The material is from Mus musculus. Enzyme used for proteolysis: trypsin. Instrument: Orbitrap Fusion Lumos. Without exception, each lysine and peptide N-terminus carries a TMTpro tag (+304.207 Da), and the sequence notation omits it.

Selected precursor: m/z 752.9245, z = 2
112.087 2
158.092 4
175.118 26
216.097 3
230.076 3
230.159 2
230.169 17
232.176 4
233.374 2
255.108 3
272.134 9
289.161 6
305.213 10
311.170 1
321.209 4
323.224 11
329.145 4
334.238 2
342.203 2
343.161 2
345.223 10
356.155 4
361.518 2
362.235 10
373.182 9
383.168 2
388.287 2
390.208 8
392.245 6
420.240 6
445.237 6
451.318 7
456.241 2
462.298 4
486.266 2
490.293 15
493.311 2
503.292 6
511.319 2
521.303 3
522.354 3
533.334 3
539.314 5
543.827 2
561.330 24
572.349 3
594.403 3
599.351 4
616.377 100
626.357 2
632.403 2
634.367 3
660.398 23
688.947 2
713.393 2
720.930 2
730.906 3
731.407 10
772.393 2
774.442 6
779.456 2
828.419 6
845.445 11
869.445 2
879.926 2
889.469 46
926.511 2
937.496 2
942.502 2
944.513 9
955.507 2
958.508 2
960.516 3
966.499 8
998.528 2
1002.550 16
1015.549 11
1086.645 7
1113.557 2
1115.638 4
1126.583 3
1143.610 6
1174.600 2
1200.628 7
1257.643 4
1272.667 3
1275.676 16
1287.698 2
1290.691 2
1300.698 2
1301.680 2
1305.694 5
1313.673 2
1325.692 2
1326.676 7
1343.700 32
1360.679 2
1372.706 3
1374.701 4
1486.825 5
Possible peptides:
1. GQAVNDLITNR (prob. 0.99)
Modifications: only the fixed ones
Chemical formula: C57[13C]7H110N18[15N]2O21
Mass error: +1.0 ppm
Intensity explained: 62%
Protein match: Carboxylesterase 1F (Ces1f, Q91WU0)
Species: Mus musculus
Assigned peaks:
112.087 imm R-NH3
158.092 y1-NH3
175.118 y1
216.097 int. TN
230.076 int. ND
272.134 y2-NH3
289.161 y2
305.213 tag ion
329.145 int. VND
334.238 a1
342.203 int. DLI
343.161 int. NDL
362.235 b1
373.182 y3-NH3
390.208 y3
456.241 int. NDLI
462.298 a2
486.266 y4-NH3
490.293 b2
503.292 y4
533.334 a3
561.330 b3
599.351 y5-NH3
616.377 y5
632.403 a4
660.398 b4
713.393 y6-H2O
731.407 y6
774.442 b5
828.419 y7-NH3
845.445 y7
889.469 b6
926.511 y8-H2O
944.513 y8
998.528 y9-NH3
1002.550 b7
1015.549 y9
1115.638 b8
1126.583 y10-NH3
1143.610 y10